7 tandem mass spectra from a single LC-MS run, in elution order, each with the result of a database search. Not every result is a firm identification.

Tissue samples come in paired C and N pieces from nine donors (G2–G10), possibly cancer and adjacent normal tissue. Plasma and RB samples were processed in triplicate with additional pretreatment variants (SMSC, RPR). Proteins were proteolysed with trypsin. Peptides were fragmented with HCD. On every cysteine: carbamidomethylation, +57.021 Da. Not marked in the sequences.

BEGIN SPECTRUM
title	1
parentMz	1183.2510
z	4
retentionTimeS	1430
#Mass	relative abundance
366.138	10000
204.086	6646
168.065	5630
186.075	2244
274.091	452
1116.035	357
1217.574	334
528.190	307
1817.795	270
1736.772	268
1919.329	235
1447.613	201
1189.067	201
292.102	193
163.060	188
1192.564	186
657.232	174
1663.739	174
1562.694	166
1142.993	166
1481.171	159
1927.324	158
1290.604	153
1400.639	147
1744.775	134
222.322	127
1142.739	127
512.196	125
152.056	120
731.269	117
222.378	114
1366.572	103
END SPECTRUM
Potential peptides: unidentified

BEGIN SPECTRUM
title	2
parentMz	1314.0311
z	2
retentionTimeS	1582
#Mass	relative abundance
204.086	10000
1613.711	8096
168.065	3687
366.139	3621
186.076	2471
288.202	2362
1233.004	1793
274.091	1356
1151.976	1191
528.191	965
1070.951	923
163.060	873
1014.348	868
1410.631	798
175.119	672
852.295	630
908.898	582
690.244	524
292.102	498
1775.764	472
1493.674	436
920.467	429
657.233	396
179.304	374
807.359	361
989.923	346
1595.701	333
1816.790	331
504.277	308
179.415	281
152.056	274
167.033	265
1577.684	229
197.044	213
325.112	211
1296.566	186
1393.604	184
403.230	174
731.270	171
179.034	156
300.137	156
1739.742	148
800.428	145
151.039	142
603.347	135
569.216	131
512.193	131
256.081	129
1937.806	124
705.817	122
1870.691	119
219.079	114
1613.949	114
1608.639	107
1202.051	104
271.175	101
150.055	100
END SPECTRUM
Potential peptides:
  MSVCTDNVTDLR plus an N-glycan near 1216 Da; its composition is open (0.90)
Explained peaks:
y1 175.119
y2 288.202
y3 403.230
y4 504.277
y5 603.347
b2 219.079
y2-NH3 271.175
b3-H2O 300.137
ox HexNAc-2H2O 168.065
ox HexNAc-H2O 186.076
ox HexNAc 204.086
ox HexHexNAc 366.139
ox Hex2HexNAc 528.191
Y0++ 705.817
Y1++ 807.359
Y2++ 908.898
Y3++ 989.923
Y4++ 1070.951
Y5++ 1151.976
Y0 1410.631
Y1 1613.711
Y2 1816.790

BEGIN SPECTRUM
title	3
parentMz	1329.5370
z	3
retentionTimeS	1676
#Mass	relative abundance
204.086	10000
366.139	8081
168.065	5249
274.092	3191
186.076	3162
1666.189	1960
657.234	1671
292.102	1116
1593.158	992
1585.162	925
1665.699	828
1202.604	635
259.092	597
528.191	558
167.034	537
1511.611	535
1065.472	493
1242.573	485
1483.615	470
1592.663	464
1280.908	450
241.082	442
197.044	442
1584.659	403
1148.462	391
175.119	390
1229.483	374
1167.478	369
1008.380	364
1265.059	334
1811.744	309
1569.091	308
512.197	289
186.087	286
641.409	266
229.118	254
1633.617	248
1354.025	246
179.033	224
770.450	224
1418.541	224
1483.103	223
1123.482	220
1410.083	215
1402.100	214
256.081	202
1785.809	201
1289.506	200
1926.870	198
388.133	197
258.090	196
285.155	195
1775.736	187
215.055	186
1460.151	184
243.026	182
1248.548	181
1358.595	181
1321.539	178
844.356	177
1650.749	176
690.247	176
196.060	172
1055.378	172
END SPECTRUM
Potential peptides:
  GQVYLQCGTPCN[Glycan:HexNAc4Hex5Fuc1NeuAc1]LTCR (0.90)
Explained peaks:
y1 175.119
b2 186.087
b3 285.155
ox HexNAc-2H2O 168.065
ox HexNAc-H2O 186.076
ox HexNAc 204.086
ox NeuAc-H2O 274.092
ox NeuAc 292.102
ox HexHexNAc 366.139
ox HexHexNAcFuc 512.197
ox Hex2HexNAc 528.191
ox HexHexNAcNeuAc 657.234
Y1++ 1065.472
Y5++ 1410.083
Y0 1926.870
int(PC) 258.090

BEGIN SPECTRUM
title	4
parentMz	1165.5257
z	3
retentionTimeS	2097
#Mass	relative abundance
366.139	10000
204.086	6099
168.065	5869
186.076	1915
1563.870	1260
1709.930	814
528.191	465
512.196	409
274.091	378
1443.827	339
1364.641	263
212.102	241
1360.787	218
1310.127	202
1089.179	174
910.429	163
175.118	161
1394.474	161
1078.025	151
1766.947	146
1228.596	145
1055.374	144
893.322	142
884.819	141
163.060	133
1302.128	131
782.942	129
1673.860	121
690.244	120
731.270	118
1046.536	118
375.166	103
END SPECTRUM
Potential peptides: unidentified

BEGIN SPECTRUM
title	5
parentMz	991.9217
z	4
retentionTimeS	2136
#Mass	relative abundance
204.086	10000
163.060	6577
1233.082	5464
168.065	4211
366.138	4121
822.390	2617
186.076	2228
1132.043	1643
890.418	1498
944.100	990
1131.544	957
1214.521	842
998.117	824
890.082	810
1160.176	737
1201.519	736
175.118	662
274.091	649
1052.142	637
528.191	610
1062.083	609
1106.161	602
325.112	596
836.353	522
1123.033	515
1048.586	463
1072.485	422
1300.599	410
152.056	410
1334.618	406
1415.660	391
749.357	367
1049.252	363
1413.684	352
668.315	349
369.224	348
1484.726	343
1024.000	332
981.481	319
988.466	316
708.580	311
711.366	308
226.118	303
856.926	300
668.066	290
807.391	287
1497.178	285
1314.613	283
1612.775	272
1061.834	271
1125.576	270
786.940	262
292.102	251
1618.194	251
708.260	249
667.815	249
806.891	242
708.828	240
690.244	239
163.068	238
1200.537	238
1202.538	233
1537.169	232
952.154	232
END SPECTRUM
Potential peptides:
  TNSTFVQALVEHVKEECDR plus an N-glycan near 1703 Da; its composition is open (0.90)
Explained peaks:
y1 175.118
y5 708.260
y6 836.353
y8 1072.485
y9 1201.519
y10 1300.599
y11 1413.684
y12 1484.726
y13 1612.775
y13++ 806.891
y17++ 1024.000
y5-H2O 690.244
ox HexNAc-2H2O 168.065
ox HexNAc-H2O 186.076
ox HexNAc 204.086
ox HexHexNAc 366.138
ox Hex2HexNAc 528.191
Y2++++ 667.815
Y1+++ 822.390
Y2+++ 890.082
Y3+++ 944.100
Y4+++ 998.117
Y5+++ 1052.142
Y0++ 1131.544
Y1++ 1233.082
Y2++ 1334.618
Y3++ 1415.660
Y2++++ isotope 668.066
Y2++++ 2nd isotope 668.315
y13++ isotope 807.391
Y2+++ isotope 890.418
Y0++ isotope 1132.043

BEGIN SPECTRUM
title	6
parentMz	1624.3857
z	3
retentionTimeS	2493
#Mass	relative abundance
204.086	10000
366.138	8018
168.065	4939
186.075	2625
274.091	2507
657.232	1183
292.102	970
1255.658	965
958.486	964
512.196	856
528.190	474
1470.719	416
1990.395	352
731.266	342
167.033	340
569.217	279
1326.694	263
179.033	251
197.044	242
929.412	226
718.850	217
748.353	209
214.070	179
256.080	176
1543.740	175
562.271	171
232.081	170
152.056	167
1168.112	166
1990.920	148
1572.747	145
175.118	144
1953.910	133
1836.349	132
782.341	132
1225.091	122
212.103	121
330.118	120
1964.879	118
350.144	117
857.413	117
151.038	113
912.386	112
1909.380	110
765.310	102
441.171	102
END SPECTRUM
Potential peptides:
  NPNNDQVFPNGTLAPSIPIWGGSWR with an N-glycan of about 2134 Da, composition not settled (0.90)
Explained peaks:
y1 175.118
y5 562.271
y6 748.353
y8 958.486
y11 1255.658
y12 1326.694
b2 212.103
b7 782.341
b8 929.412
b7-NH3 765.310
b8-NH3 912.386
ox HexNAc-2H2O 168.065
ox HexNAc-H2O 186.075
ox HexNAc 204.086
ox HexHexNAc 366.138
ox HexHexNAcFuc 512.196
ox Hex2HexNAc 528.190
Y1++ 1470.719
Y1+Fuc++ 1543.740
int(PNND) 441.171

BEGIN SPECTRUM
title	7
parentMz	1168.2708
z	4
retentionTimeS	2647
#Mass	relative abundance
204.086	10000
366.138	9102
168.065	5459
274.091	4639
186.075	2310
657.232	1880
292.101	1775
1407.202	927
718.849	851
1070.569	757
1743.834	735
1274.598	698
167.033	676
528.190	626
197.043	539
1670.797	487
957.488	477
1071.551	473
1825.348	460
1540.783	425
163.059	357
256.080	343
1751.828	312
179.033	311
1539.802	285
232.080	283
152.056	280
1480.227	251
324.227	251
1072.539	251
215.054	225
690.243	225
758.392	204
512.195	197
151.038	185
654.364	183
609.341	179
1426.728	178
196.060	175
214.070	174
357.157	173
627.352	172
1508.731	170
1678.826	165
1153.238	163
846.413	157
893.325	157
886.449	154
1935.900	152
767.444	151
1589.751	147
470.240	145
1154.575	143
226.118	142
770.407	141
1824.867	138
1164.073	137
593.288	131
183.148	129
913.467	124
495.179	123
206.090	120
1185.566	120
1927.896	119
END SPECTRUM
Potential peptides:
  MATPLLMQALPMGALPQGPMQN[Glycan:HexNAc4Hex5Fuc1NeuAc1]ATK (0.90)
Explained peaks:
y8 846.413
b6 627.352
b7 758.392
b8 886.449
b9 957.488
b10 1070.569
b14 1426.728
b15 1539.802
b6-H2O 609.341
ox HexNAc-2H2O 168.065
ox HexNAc-H2O 186.075
ox HexNAc 204.086
ox NeuAc-H2O 274.091
ox NeuAc 292.101
ox HexHexNAc 366.138
ox HexHexNAcFuc 512.195
ox Hex2HexNAc 528.190
ox HexHexNAcNeuAc 657.232
Y1++ 1407.202
Y1+Fuc++ 1480.227
Y2++ 1508.731
Y4++ 1670.797
Y5++ 1751.828
int(PQ) 226.118
int(PLL) 324.227
int(PMQ) 357.157
int(PMGAL) 470.240
int(PLLMQA) 654.364